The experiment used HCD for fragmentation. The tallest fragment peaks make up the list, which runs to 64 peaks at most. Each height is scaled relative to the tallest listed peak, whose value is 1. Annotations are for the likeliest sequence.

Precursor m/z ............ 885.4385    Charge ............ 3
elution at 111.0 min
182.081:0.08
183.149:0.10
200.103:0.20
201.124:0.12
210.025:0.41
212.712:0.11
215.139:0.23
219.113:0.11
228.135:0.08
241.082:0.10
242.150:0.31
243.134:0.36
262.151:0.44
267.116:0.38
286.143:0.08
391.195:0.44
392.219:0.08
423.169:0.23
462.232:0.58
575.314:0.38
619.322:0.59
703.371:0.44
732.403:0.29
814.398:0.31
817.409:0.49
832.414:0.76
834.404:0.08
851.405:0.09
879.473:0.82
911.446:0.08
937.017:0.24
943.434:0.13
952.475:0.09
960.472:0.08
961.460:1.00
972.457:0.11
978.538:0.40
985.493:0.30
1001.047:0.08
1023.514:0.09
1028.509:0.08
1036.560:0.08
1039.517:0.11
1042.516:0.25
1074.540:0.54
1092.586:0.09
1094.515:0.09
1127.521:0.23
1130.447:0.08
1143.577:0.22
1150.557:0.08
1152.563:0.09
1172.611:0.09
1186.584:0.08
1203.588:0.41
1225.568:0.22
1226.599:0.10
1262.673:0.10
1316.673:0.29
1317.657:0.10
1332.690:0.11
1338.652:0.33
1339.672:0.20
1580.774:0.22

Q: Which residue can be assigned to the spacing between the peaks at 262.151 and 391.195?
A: The spacing of 129.044 matches glutamate (E), whose residue mass is 129.043.

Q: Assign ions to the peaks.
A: y2 +SR 262.151 | y3 +E 391.195 | y4 +A 462.232 | y5 +L 575.314 | y6 +Q 703.371 | y7 +E 832.414 | y8 +E 961.460 | y9 +L 1074.540 | y10 +E 1203.588 | y11 +L 1316.673 | b3 +MYQ 423.169 | b7 851.405 | b9 +KD 1094.515 | b10 +M 1225.568 | b11 +L 1338.652 | b13 +LE 1580.774 | y7-H2O 814.398 | a2 267.116 | internal TL 215.139 | internal QV 228.135 | internal QL 242.150 | internal LE 243.134

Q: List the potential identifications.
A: MYQVDTLKDMLLELEEQLAESR
Est. probability: 0.99

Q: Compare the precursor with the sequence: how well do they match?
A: Theoretical m/z = 885.4399, thus error = -1.6 ppm.